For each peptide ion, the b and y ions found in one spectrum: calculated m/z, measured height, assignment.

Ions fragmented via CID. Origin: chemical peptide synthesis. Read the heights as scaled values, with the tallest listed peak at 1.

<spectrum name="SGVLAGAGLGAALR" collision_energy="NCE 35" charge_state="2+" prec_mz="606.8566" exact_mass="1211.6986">
<x>175.1190 244.1292 288.2030 329.2057 357.2133 359.2401 428.2504 430.2773 485.2718 487.2987 534.8298 556.3090 563.3406 600.3828 613.3304 657.4042 726.4145 728.4413 783.4359 785.4628 854.4730 856.4999 925.5101 969.5840 1038.5942</x>
<intensity>0.02 0.04 0.07 0.25 0.09 0.12 0.24 0.17 0.08 0.58 0.03 0.26 0.02 0.08 0.03 0.64 0.25 0.20 0.10 1.00 0.08 0.61 0.07 0.02 0.07</intensity>
<label>"y1+" "b3+" "y2+" "y7++" "b4+" "y3+" "b5+" "y4+" "b6+" "y5+" "y12++" "b7+" "y13++" "y6+" "b8+" "y7+" "b9+" "y8+" "b10+" "y9+" "b11+" "y10+" "b12+" "y11+" "b13+"</label>
</spectrum>

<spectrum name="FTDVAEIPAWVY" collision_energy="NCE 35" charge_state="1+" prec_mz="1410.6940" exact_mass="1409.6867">
<x>534.2559 635.3188 663.2985 748.4028 776.3825 873.4352 877.4454 944.4724 948.4825 1130.5516 1229.6201</x>
<intensity>0.01 1.00 0.07 0.14 0.40 0.01 0.02 0.12 0.03 0.57 0.98</intensity>
<label>"b5+" "y5+" "b6+" "y6+" "b7+" "b8+" "y7+" "b9+" "y8+" "b10+" "b11+"</label>
</spectrum>

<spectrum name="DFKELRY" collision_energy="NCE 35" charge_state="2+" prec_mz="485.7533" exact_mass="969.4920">
<x>182.0812 263.1026 338.1823 354.7056 391.1976 395.2163 428.2398 451.2664 520.2402 580.3090 708.4039 789.4254</x>
<intensity>0.02 0.02 0.05 0.25 0.01 0.11 1.00 0.16 0.05 0.37 0.12 0.02</intensity>
<label>"y1+" "b2+" "y2+" "y5++" "b3+" "b6++" "y6++" "y3+" "b4+" "y4+" "y5+" "b6+"</label>
</spectrum>

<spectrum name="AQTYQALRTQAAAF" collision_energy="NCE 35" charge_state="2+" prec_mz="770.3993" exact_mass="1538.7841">
<x>237.1234 301.1506 308.1605 379.1976 507.2562 517.2749 581.3042 592.2725 608.3038 616.8228 652.3413 663.3097 670.8515 687.8599 734.8808 764.4050 877.4890 932.4948 948.5261 1033.5425 1076.5847 1161.6011 1232.6382 1239.6481 1303.6753 1340.6957</x>
<intensity>0.02 0.02 0.02 0.03 0.02 0.01 0.05 0.02 0.12 0.18 0.81 0.08 0.09 1.00 0.02 0.04 0.05 0.16 0.04 0.06 0.03 0.13 0.10 0.01 0.04 0.02</intensity>
<label>"y2+" "b3+" "y3+" "y4+" "y5+" "b9++" "b10++" "b5+" "y6+" "b11++" "b12++" "b6+" "y12++" "b13++" "y13++" "y7+" "y8+" "b8+" "y9+" "b9+" "y10+" "b10+" "b11+" "y11+" "b12+" "y12+"</label>
</spectrum>